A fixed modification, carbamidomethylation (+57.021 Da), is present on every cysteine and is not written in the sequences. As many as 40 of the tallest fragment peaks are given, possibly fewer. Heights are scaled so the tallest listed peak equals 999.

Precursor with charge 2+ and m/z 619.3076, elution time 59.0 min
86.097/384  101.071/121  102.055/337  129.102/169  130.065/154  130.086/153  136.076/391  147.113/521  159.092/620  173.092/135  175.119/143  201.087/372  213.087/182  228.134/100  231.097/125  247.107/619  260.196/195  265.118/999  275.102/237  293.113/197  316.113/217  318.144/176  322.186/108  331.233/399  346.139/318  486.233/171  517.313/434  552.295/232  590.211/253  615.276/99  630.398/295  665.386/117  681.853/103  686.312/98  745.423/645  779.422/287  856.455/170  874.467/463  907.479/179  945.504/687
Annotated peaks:
y1+ +K: 147.113
y2+ +I: 260.196
y3+ +A: 331.233
y4+ +W: 517.313
y5+ +I: 630.398
y6+ +D: 745.423
y7+ +E: 874.467
y8+ +A: 945.504
b2+ +EY: 293.113
y1-H2O+: 129.102
y1-NH3+: 130.086
y7-H2O+: 856.455
b2-H2O+: 275.102
b3-H2O+: 346.139
b5-H2O+: 590.211
a1+: 102.055
a2+: 265.118
internal-AE-CO: 173.092
internal-AE: 201.087
internal-AED: 316.113
internal-DIWA: 486.233
L/I immonium: 86.097
Y immonium: 136.076
W immonium: 159.092
Rank 1: EYAEDIWAIK
Assignment confidence: confident
Also possible: n/a
Theoretical neutral mass: 1236.6027 Da | Intensity explained: 75% | Bonds covered: 8 of 9 | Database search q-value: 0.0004 | Source protein: Glycogen phosphorylase (glgP, P73511) | Taxon: Synechocystis sp. | Observed mass: 1236.601 Da | Order taken from the database: E1-Y2

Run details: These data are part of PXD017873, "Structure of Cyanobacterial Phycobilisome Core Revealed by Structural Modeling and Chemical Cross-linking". Taxonomy: Synechocystis sp. PCC 6803 substr. GT-S. Sample details: treatment: BS3 chemical cross-linking. The peptides result from digestion with trypsin. The data come from Q Exactive HF.